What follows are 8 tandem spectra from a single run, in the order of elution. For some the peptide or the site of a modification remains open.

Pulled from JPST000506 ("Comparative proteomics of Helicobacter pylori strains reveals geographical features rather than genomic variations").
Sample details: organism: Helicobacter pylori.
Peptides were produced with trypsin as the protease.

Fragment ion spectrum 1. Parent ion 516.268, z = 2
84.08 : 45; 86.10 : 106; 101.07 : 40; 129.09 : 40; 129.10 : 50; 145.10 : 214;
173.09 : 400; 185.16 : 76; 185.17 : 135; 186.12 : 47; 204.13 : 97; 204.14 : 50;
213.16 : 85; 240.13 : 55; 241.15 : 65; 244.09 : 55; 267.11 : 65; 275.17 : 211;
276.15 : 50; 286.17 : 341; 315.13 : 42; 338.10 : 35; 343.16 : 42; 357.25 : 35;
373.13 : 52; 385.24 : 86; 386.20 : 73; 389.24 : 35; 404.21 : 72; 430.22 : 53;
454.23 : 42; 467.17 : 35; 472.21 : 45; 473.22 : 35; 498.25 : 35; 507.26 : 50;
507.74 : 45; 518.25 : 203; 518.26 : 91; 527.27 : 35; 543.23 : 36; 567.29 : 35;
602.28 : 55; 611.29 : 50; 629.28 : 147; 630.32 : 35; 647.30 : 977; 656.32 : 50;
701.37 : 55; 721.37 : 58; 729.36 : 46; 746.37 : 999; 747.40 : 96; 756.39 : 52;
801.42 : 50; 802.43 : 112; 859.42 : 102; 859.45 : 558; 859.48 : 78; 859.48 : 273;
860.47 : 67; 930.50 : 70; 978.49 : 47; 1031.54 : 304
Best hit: TALVENEAK[Carbamidomethyl]
Estimated confidence: 0.65
Other contenders: another sequence or form 0.35
Fragment assignments:
84.08 : 45 unknown; 86.10 : 106 L/I immonium; 101.07 : 40 unknown; 129.09 : 40 unknown; 129.10 : 50 unknown; 145.10 : 214 a2;
173.09 : 400 b2; 185.16 : 76 unknown; 185.17 : 135 unknown; 186.12 : 47 unknown; 204.13 : 97 unknown; 204.14 : 50 unknown;
213.16 : 85 LV internal; 240.13 : 55 unknown; 241.15 : 65 unknown; 244.09 : 55 unknown; 267.11 : 65 unknown; 275.17 : 211 y2;
276.15 : 50 unknown; 286.17 : 341 b3; 315.13 : 42 NEA internal; 338.10 : 35 unknown; 343.16 : 42 unknown; 357.25 : 35 a4;
373.13 : 52 ENE internal; 385.24 : 86 b4; 386.20 : 73 y3-H2O; 389.24 : 35 unknown; 404.21 : 72 y3; 430.22 : 53 unknown;
454.23 : 42 unknown; 467.17 : 35 unknown; 472.21 : 45 VENE internal; 473.22 : 35 unknown; 498.25 : 35 unknown; 507.26 : 50 parent-H2O²⁺;
507.74 : 45 unknown; 518.25 : 203 unknown; 518.26 : 91 y4; 527.27 : 35 unknown; 543.23 : 36 unknown; 567.29 : 35 unknown;
602.28 : 55 unknown; 611.29 : 50 b6-NH3; 629.28 : 147 y5-H2O; 630.32 : 35 unknown; 647.30 : 977 y5; 656.32 : 50 unknown;
701.37 : 55 unknown; 721.37 : 58 unknown; 729.36 : 46 y6-NH3; 746.37 : 999 y6; 747.40 : 96 unknown; 756.39 : 52 unknown;
801.42 : 50 unknown; 802.43 : 112 unknown; 859.42 : 102 unknown; 859.45 : 558 y7; 859.48 : 78 unknown; 859.48 : 273 unknown;
860.47 : 67 unknown; 930.50 : 70 y8; 978.49 : 47 unknown; 1031.54 : 304 parent

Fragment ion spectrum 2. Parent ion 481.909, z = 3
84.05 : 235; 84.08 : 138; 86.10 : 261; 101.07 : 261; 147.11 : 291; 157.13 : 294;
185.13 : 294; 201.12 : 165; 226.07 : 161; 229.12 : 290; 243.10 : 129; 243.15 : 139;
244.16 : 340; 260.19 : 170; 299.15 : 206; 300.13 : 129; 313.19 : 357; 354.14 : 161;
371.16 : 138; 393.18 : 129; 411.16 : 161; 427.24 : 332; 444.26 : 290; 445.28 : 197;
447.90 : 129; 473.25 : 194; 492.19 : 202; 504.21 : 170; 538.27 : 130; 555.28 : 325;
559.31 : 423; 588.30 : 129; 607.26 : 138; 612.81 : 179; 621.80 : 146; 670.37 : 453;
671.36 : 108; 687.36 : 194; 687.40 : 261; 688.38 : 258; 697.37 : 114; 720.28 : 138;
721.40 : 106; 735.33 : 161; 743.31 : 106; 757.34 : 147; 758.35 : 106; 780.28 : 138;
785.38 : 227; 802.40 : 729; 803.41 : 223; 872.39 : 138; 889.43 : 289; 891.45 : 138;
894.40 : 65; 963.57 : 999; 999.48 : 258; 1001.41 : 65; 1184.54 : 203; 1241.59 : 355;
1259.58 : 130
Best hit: ALQNQSDQNNAIK
Estimated confidence: 0.99
Theoretical neutral mass: 1442.7114 Da; Order not fixed by the main ion series: A1-L2, N10-A11
Fragment assignments:
84.05 : 235 unknown; 84.08 : 138 unknown; 86.10 : 261 L/I immonium; 101.07 : 261 unknown; 147.11 : 291 y1; 157.13 : 294 a2;
185.13 : 294 b2; 201.12 : 165 unknown; 226.07 : 161 unknown; 229.12 : 290 unknown; 243.10 : 129 unknown; 243.15 : 139 unknown;
244.16 : 340 unknown; 260.19 : 170 y2; 299.15 : 206 unknown; 300.13 : 129 NNA internal; 313.19 : 357 b3; 354.14 : 161 unknown;
371.16 : 138 QNQ internal; 393.18 : 129 unknown; 411.16 : 161 unknown; 427.24 : 332 b4; 444.26 : 290 unknown; 445.28 : 197 y4;
447.90 : 129 unknown; 473.25 : 194 unknown; 492.19 : 202 unknown; 504.21 : 170 unknown; 538.27 : 130 b5-NH3; 555.28 : 325 b5;
559.31 : 423 y5; 588.30 : 129 unknown; 607.26 : 138 unknown; 612.81 : 179 unknown; 621.80 : 146 y11-NH3²⁺; 670.37 : 453 unknown;
671.36 : 108 unknown; 687.36 : 194 y6; 687.40 : 261 unknown; 688.38 : 258 unknown; 697.37 : 114 unknown; 720.28 : 138 unknown;
721.40 : 106 unknown; 735.33 : 161 unknown; 743.31 : 106 unknown; 757.34 : 147 b7; 758.35 : 106 unknown; 780.28 : 138 unknown;
785.38 : 227 y7-NH3; 802.40 : 729 y7; 803.41 : 223 unknown; 872.39 : 138 y8-NH3; 889.43 : 289 y8; 891.45 : 138 unknown;
894.40 : 65 unknown; 963.57 : 999 unknown; 999.48 : 258 y9-H2O; 1001.41 : 65 unknown; 1184.54 : 203 b11; 1241.59 : 355 y11-H2O;
1259.58 : 130 y11

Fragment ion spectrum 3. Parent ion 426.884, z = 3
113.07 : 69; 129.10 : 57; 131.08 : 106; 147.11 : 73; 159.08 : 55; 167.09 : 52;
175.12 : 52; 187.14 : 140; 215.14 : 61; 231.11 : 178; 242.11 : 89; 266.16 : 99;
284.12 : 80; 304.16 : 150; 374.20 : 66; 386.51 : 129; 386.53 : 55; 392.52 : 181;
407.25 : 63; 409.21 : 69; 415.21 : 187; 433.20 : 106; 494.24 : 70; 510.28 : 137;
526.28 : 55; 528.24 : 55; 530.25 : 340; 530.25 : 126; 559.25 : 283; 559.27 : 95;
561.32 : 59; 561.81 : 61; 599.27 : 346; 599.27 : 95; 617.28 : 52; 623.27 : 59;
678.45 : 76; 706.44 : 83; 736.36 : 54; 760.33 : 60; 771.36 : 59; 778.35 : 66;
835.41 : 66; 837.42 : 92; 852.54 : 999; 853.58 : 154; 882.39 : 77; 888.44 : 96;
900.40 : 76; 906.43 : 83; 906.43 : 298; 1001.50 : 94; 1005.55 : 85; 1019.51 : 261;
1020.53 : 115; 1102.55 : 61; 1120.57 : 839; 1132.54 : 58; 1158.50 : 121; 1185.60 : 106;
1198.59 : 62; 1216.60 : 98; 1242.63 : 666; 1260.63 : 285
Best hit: GTTIAH[Carbamidomethyl]DIEHK
Estimated confidence: 0.20
Other contenders: GTTIAHDIE[Carbamidomethyl]HK 0.05; GTTIAHD[Carbamidomethyl]IEHK 0.05; another sequence or form 0.70
Positional isomers that this scan does not fully resolve.
Fragment assignments, assuming the first:
113.07 : 69 unknown; 129.10 : 57 unknown; 131.08 : 106 a2; 147.11 : 73 y1; 159.08 : 55 b2; 167.09 : 52 unknown;
175.12 : 52 unknown; 187.14 : 140 unknown; 215.14 : 61 unknown; 231.11 : 178 unknown; 242.11 : 89 b3-H2O; 266.16 : 99 y2-H2O;
284.12 : 80 unknown; 304.16 : 150 unknown; 374.20 : 66 y9³⁺; 386.51 : 129 unknown; 386.53 : 55 unknown; 392.52 : 181 unknown;
407.25 : 63 unknown; 409.21 : 69 y6-H2O²⁺; 415.21 : 187 unknown; 433.20 : 106 unknown; 494.24 : 70 unknown; 510.28 : 137 unknown;
526.28 : 55 unknown; 528.24 : 55 unknown; 530.25 : 340 unknown; 530.25 : 126 unknown; 559.25 : 283 unknown; 559.27 : 95 unknown;
561.32 : 59 unknown; 561.81 : 61 unknown; 599.27 : 346 unknown; 599.27 : 95 unknown; 617.28 : 52 unknown; 623.27 : 59 unknown;
678.45 : 76 unknown; 706.44 : 83 unknown; 736.36 : 54 unknown; 760.33 : 60 unknown; 771.36 : 59 unknown; 778.35 : 66 unknown;
835.41 : 66 y6; 837.42 : 92 unknown; 852.54 : 999 unknown; 853.58 : 154 unknown; 882.39 : 77 unknown; 888.44 : 96 y7-H2O;
900.40 : 76 unknown; 906.43 : 83 unknown; 906.43 : 298 y7; 1001.50 : 94 y8-H2O; 1005.55 : 85 unknown; 1019.51 : 261 y8;
1020.53 : 115 unknown; 1102.55 : 61 y9-H2O; 1120.57 : 839 y9; 1132.54 : 58 b10; 1158.50 : 121 unknown; 1185.60 : 106 unknown;
1198.59 : 62 unknown; 1216.60 : 98 unknown; 1242.63 : 666 unknown; 1260.63 : 285 unknown

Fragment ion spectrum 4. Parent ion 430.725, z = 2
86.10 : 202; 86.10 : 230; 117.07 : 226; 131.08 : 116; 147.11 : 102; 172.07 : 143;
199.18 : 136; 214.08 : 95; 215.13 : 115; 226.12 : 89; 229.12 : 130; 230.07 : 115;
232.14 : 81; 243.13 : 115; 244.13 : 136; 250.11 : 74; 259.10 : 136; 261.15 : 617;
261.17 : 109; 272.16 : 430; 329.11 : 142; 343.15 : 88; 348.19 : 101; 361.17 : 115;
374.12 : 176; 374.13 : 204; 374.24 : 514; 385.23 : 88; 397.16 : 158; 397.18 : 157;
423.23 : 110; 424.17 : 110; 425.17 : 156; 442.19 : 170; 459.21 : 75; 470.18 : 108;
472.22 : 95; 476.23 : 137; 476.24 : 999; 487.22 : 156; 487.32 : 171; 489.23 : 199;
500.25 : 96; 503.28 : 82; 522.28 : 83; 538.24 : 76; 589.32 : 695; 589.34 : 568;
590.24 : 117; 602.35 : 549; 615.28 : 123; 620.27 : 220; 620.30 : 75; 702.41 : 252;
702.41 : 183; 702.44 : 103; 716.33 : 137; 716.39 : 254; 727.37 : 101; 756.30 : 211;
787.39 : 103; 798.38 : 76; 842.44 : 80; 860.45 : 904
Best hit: [Carbamidomethyl]-SNDLINK
Estimated confidence: 0.85
Other contenders: another sequence or form 0.15
Theoretical neutral mass: 859.4399 Da; Order not fixed by the main ion series: none
Fragment assignments:
86.10 : 202 L/I immonium; 86.10 : 230 unknown; 117.07 : 226 a1; 131.08 : 116 unknown; 147.11 : 102 y1; 172.07 : 143 unknown;
199.18 : 136 unknown; 214.08 : 95 unknown; 215.13 : 115 unknown; 226.12 : 89 unknown; 229.12 : 130 unknown; 230.07 : 115 unknown;
232.14 : 81 unknown; 243.13 : 115 unknown; 244.13 : 136 y2-NH3; 250.11 : 74 unknown; 259.10 : 136 b2; 261.15 : 617 y2;
261.17 : 109 unknown; 272.16 : 430 unknown; 329.11 : 142 unknown; 343.15 : 88 unknown; 348.19 : 101 unknown; 361.17 : 115 unknown;
374.12 : 176 unknown; 374.13 : 204 b3; 374.24 : 514 y3; 385.23 : 88 unknown; 397.16 : 158 unknown; 397.18 : 157 unknown;
423.23 : 110 unknown; 424.17 : 110 unknown; 425.17 : 156 unknown; 442.19 : 170 unknown; 459.21 : 75 unknown; 470.18 : 108 b4-NH3;
472.22 : 95 unknown; 476.23 : 137 unknown; 476.24 : 999 unknown; 487.22 : 156 b4; 487.32 : 171 y4; 489.23 : 199 unknown;
500.25 : 96 unknown; 503.28 : 82 unknown; 522.28 : 83 unknown; 538.24 : 76 unknown; 589.32 : 695 unknown; 589.34 : 568 unknown;
590.24 : 117 unknown; 602.35 : 549 y5; 615.28 : 123 unknown; 620.27 : 220 unknown; 620.30 : 75 unknown; 702.41 : 252 unknown;
702.41 : 183 unknown; 702.44 : 103 unknown; 716.33 : 137 unknown; 716.39 : 254 y6; 727.37 : 101 unknown; 756.30 : 211 unknown;
787.39 : 103 unknown; 798.38 : 76 unknown; 842.44 : 80 unknown; 860.45 : 904 parent

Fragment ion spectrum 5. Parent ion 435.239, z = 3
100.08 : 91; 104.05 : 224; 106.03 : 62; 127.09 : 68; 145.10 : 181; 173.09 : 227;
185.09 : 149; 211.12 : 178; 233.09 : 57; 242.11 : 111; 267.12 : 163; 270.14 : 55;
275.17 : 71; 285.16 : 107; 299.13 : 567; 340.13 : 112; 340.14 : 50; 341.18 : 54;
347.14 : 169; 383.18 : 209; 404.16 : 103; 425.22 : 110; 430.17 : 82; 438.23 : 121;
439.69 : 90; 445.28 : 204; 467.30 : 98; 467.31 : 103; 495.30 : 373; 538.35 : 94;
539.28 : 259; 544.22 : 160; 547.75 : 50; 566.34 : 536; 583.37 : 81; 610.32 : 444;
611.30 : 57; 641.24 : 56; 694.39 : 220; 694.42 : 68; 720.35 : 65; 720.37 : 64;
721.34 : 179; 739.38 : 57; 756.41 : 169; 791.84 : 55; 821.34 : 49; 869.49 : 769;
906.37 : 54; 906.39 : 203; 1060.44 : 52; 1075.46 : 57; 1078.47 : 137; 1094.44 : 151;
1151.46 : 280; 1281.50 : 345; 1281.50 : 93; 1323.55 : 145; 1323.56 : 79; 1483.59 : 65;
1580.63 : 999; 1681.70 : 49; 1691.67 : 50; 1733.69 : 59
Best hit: [Carbamidomethyl]-ARPLAQATYQK
Estimated confidence: 0.65
Other contenders: another sequence or form 0.35
Fragment assignments:
100.08 : 91 unknown; 104.05 : 224 unknown; 106.03 : 62 unknown; 127.09 : 68 unknown; 145.10 : 181 unknown; 173.09 : 227 unknown;
185.09 : 149 unknown; 211.12 : 178 unknown; 233.09 : 57 unknown; 242.11 : 111 unknown; 267.12 : 163 unknown; 270.14 : 55 y4²⁺;
275.17 : 71 y2; 285.16 : 107 b2; 299.13 : 567 unknown; 340.13 : 112 unknown; 340.14 : 50 unknown; 341.18 : 54 unknown;
347.14 : 169 unknown; 383.18 : 209 unknown; 404.16 : 103 unknown; 425.22 : 110 unknown; 430.17 : 82 unknown; 438.23 : 121 y3;
439.69 : 90 unknown; 445.28 : 204 unknown; 467.30 : 98 unknown; 467.31 : 103 a4; 495.30 : 373 b4; 538.35 : 94 a5;
539.28 : 259 y4; 544.22 : 160 unknown; 547.75 : 50 unknown; 566.34 : 536 b5; 583.37 : 81 unknown; 610.32 : 444 y5;
611.30 : 57 unknown; 641.24 : 56 unknown; 694.39 : 220 b6; 694.42 : 68 unknown; 720.35 : 65 unknown; 720.37 : 64 y6-H2O;
721.34 : 179 y6-NH3; 739.38 : 57 unknown; 756.41 : 169 unknown; 791.84 : 55 unknown; 821.34 : 49 unknown; 869.49 : 769 unknown;
906.37 : 54 unknown; 906.39 : 203 unknown; 1060.44 : 52 unknown; 1075.46 : 57 unknown; 1078.47 : 137 unknown; 1094.44 : 151 unknown;
1151.46 : 280 unknown; 1281.50 : 345 unknown; 1281.50 : 93 unknown; 1323.55 : 145 unknown; 1323.56 : 79 unknown; 1483.59 : 65 unknown;
1580.63 : 999 unknown; 1681.70 : 49 unknown; 1691.67 : 50 unknown; 1733.69 : 59 unknown

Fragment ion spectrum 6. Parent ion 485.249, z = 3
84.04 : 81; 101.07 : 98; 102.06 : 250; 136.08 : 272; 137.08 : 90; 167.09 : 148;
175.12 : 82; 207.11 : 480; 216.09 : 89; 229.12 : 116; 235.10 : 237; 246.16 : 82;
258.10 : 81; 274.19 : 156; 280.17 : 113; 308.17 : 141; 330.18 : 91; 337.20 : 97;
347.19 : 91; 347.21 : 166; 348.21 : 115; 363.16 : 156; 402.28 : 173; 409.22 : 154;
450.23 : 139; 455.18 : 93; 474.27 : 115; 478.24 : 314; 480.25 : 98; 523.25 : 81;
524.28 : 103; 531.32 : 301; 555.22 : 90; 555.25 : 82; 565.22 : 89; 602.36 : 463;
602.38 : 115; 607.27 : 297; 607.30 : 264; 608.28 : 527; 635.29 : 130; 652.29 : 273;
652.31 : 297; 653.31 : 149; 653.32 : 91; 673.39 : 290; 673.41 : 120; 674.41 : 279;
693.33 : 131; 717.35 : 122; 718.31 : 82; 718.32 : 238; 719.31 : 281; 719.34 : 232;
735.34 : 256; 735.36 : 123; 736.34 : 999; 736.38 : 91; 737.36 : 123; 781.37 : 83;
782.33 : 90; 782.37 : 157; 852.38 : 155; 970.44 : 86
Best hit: H[Carbamidomethyl]LTNEEAAEVRK
Estimated confidence: 0.50
Other contenders: [Carbamidomethyl]-HLTNEEAAEVRK 0.25; another sequence or form 0.25
Positional isomers that this scan does not fully resolve.
Fragment assignments, assuming the first:
84.04 : 81 E-H2O immonium; 101.07 : 98 unknown; 102.06 : 250 unknown; 136.08 : 272 unknown; 137.08 : 90 unknown; 167.09 : 148 a1;
175.12 : 82 unknown; 207.11 : 480 unknown; 216.09 : 89 unknown; 229.12 : 116 unknown; 235.10 : 237 unknown; 246.16 : 82 unknown;
258.10 : 81 unknown; 274.19 : 156 unknown; 280.17 : 113 a2; 308.17 : 141 b2; 330.18 : 91 unknown; 337.20 : 97 y6²⁺;
347.19 : 91 unknown; 347.21 : 166 unknown; 348.21 : 115 unknown; 363.16 : 156 unknown; 402.28 : 173 y3; 409.22 : 154 b3;
450.23 : 139 unknown; 455.18 : 93 unknown; 474.27 : 115 unknown; 478.24 : 314 unknown; 480.25 : 98 unknown; 523.25 : 81 b4;
524.28 : 103 unknown; 531.32 : 301 y4; 555.22 : 90 unknown; 555.25 : 82 unknown; 565.22 : 89 unknown; 602.36 : 463 y5;
602.38 : 115 unknown; 607.27 : 297 unknown; 607.30 : 264 unknown; 608.28 : 527 unknown; 635.29 : 130 unknown; 652.29 : 273 unknown;
652.31 : 297 b5; 653.31 : 149 unknown; 653.32 : 91 unknown; 673.39 : 290 y6; 673.41 : 120 unknown; 674.41 : 279 unknown;
693.33 : 131 unknown; 717.35 : 122 unknown; 718.31 : 82 unknown; 718.32 : 238 unknown; 719.31 : 281 unknown; 719.34 : 232 unknown;
735.34 : 256 unknown; 735.36 : 123 unknown; 736.34 : 999 unknown; 736.38 : 91 unknown; 737.36 : 123 unknown; 781.37 : 83 unknown;
782.33 : 90 unknown; 782.37 : 157 unknown; 852.38 : 155 b7; 970.44 : 86 unknown

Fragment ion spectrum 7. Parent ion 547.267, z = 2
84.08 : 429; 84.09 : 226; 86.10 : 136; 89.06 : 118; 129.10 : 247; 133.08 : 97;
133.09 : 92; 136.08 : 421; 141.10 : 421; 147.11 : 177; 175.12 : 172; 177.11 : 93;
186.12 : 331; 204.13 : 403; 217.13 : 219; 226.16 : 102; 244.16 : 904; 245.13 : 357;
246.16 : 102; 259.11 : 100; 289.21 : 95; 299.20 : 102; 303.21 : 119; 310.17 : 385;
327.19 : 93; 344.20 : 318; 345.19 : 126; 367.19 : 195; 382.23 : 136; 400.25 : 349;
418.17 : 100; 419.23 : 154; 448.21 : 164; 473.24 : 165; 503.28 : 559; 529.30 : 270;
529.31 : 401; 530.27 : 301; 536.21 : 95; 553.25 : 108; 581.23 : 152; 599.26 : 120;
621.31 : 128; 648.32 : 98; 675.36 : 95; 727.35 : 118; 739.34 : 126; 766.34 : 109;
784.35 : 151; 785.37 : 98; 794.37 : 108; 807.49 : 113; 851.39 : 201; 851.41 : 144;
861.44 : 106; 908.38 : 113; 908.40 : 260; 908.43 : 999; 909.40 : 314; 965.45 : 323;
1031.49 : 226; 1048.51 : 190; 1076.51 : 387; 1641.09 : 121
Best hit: K[Carbamidomethyl]GGGYTYYK
Estimated confidence: 0.60
Other contenders: [Carbamidomethyl]-KGGGYTYYK 0.15; another sequence or form 0.25
Positional isomers that this scan does not fully resolve.
Fragment assignments, assuming the first:
84.08 : 429 unknown; 84.09 : 226 unknown; 86.10 : 136 unknown; 89.06 : 118 unknown; 129.10 : 247 y1-H2O; 133.08 : 97 unknown;
133.09 : 92 unknown; 136.08 : 421 Y immonium; 141.10 : 421 unknown; 147.11 : 177 y1; 175.12 : 172 unknown; 177.11 : 93 unknown;
186.12 : 331 unknown; 204.13 : 403 unknown; 217.13 : 219 unknown; 226.16 : 102 unknown; 244.16 : 904 unknown; 245.13 : 357 unknown;
246.16 : 102 unknown; 259.11 : 100 unknown; 289.21 : 95 unknown; 299.20 : 102 unknown; 303.21 : 119 unknown; 310.17 : 385 y2;
327.19 : 93 unknown; 344.20 : 318 unknown; 345.19 : 126 unknown; 367.19 : 195 unknown; 382.23 : 136 unknown; 400.25 : 349 unknown;
418.17 : 100 unknown; 419.23 : 154 unknown; 448.21 : 164 unknown; 473.24 : 165 y3; 503.28 : 559 unknown; 529.30 : 270 unknown;
529.31 : 401 unknown; 530.27 : 301 unknown; 536.21 : 95 unknown; 553.25 : 108 unknown; 581.23 : 152 unknown; 599.26 : 120 unknown;
621.31 : 128 b6; 648.32 : 98 unknown; 675.36 : 95 unknown; 727.35 : 118 unknown; 739.34 : 126 unknown; 766.34 : 109 b7-H2O;
784.35 : 151 b7; 785.37 : 98 unknown; 794.37 : 108 y6; 807.49 : 113 unknown; 851.39 : 201 y7; 851.41 : 144 unknown;
861.44 : 106 unknown; 908.38 : 113 unknown; 908.40 : 260 unknown; 908.43 : 999 y8; 909.40 : 314 unknown; 965.45 : 323 unknown;
1031.49 : 226 unknown; 1048.51 : 190 unknown; 1076.51 : 387 unknown; 1641.09 : 121 unknown

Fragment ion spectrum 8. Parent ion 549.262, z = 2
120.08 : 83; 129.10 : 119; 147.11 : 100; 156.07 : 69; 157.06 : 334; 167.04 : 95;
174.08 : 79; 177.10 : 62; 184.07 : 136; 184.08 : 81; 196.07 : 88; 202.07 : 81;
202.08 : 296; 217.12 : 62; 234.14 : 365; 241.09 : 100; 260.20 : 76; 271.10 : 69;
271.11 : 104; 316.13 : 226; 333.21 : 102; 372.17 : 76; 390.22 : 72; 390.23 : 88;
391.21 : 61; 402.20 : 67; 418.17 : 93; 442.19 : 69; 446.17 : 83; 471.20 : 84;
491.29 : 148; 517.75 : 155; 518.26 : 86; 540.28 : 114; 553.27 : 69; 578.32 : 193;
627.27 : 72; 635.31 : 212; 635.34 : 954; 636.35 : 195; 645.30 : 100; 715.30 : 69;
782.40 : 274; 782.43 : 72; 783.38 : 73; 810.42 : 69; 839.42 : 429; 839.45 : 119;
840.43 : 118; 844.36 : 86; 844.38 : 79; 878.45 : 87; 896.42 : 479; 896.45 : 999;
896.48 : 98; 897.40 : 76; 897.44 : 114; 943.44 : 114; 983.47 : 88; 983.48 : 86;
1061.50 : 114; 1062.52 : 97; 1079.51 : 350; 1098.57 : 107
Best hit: [Carbamidomethyl]-GSGGFGSTGVSK
Estimated confidence: 0.85
Other contenders: another sequence or form 0.15
Theoretical neutral mass: 1096.5149 Da; Order not fixed by the main ion series: G9-S11
Fragment assignments:
120.08 : 83 F immonium; 129.10 : 119 unknown; 147.11 : 100 y1; 156.07 : 69 unknown; 157.06 : 334 unknown; 167.04 : 95 unknown;
174.08 : 79 a2; 177.10 : 62 unknown; 184.07 : 136 unknown; 184.08 : 81 unknown; 196.07 : 88 unknown; 202.07 : 81 unknown;
202.08 : 296 b2; 217.12 : 62 y2-NH3; 234.14 : 365 unknown; 241.09 : 100 b3-H2O; 260.20 : 76 unknown; 271.10 : 69 unknown;
271.11 : 104 unknown; 316.13 : 226 b4; 333.21 : 102 unknown; 372.17 : 76 unknown; 390.22 : 72 unknown; 390.23 : 88 y4;
391.21 : 61 unknown; 402.20 : 67 unknown; 418.17 : 93 unknown; 442.19 : 69 unknown; 446.17 : 83 unknown; 471.20 : 84 unknown;
491.29 : 148 y5; 517.75 : 155 unknown; 518.26 : 86 unknown; 540.28 : 114 unknown; 553.27 : 69 unknown; 578.32 : 193 y6;
627.27 : 72 unknown; 635.31 : 212 unknown; 635.34 : 954 y7; 636.35 : 195 unknown; 645.30 : 100 unknown; 715.30 : 69 unknown;
782.40 : 274 y8; 782.43 : 72 unknown; 783.38 : 73 unknown; 810.42 : 69 unknown; 839.42 : 429 y9; 839.45 : 119 unknown;
840.43 : 118 unknown; 844.36 : 86 unknown; 844.38 : 79 unknown; 878.45 : 87 y10-H2O; 896.42 : 479 unknown; 896.45 : 999 y10;
896.48 : 98 unknown; 897.40 : 76 unknown; 897.44 : 114 unknown; 943.44 : 114 unknown; 983.47 : 88 unknown; 983.48 : 86 y11;
1061.50 : 114 unknown; 1062.52 : 97 unknown; 1079.51 : 350 unknown; 1098.57 : 107 unknown